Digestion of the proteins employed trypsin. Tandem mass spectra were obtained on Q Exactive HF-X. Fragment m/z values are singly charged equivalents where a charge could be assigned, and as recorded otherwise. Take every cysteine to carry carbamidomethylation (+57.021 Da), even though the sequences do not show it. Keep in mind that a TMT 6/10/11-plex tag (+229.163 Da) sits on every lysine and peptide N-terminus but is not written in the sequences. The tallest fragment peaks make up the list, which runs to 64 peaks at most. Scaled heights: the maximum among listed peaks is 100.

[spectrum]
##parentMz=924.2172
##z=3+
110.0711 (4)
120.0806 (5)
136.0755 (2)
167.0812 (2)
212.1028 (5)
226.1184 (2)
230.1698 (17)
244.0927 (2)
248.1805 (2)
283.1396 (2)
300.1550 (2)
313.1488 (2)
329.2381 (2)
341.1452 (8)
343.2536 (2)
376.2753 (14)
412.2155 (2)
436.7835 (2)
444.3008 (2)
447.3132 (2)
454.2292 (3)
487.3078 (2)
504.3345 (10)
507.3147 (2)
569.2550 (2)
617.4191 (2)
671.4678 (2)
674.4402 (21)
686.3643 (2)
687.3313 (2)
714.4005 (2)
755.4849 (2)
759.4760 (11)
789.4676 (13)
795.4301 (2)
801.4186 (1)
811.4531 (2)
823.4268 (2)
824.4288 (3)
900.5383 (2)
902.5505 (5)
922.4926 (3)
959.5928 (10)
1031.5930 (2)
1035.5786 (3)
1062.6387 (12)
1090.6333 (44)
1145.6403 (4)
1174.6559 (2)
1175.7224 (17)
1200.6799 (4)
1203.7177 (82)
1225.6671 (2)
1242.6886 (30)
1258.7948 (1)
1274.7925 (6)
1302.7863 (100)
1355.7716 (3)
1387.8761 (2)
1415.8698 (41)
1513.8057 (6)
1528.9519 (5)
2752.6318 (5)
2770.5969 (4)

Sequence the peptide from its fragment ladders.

Precursor m/z = 924.2172, charge = 3+, neutral mass = 2769.630 Da.

Starting from water plus a proton (19.018), the y series reads from the C-terminus:
y1 376.2753: +357.2575 = K(+229.16)
y2 504.3345: +128.0592 = Q
y3 617.4191: +113.0846 = L/I
y4 674.4402: +57.0211 = G
y5 789.4676: +115.0274 = D
y6 902.5505: +113.0829 = L/I
y7 1031.5930: +129.0425 = E
y8 1145.6403: +114.0473 = N
y9 1242.6886: +97.0483 = P
y10 1355.7716: +113.0830 = L/I
Gap from the last y ion to MH+: 1414.87 = an unresolved gap

b-ion ladder, read starting at the N-terminus, from a single proton (1.007):
b? 759.4760: +758.4687 = an unresolved gap
b? 959.5928: +200.1168 = a gap (could be L/I + S, or T + V, in either order)
b? 1090.6333: +131.0405 = M
b? 1203.7177: +113.0844 = L/I
b? 1302.7863: +99.0686 = V
b? 1415.8698: +113.0835 = L/I
b? 1528.9519: +113.0821 = L/I

Partial sequence: {758.4687}{200.1168}MLVLLPNELDGLQK. I and L are not distinguished.

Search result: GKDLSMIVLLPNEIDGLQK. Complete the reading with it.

- [TMT6plex]-GK[TMT6plex]D: calculated 758.469, observed 758.4687
- LS: calculated 200.116, observed 200.1168
Its calculated mass is 2769.628 Da, and the precursor gives 2769.630.

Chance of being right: 99%
Assignments: {"b8+": 1302.7863, "b7+": 1203.7177, "b6+": 1090.6333, "b9+": 1415.8698, "y9+": 1242.6886, "y4+": 674.4402, "a7+": 1175.7224, "cleaved tag": 230.1698, "y1+": 376.2753, "y5+": 789.4676, "a6+": 1062.6387, "b3+": 759.4760, "y2+": 504.3345, "b5+": 959.5928, "int(PNE)": 341.1452, "a8+": 1274.7925, "y6+": 902.5505, "int(PN)": 212.1028, "b10+": 1528.9519, "y8+": 1145.6403, "y10+": 1355.7716, "int(LPNE)": 454.2292, "y7+": 1031.5930, "y3+": 617.4191, "y9-NH3+": 1225.6671, "a9+": 1387.8761, "y2-NH3+": 487.3078, "int(NE)": 244.0927, "b4++": 436.7835, "int(PNEID)": 569.2550}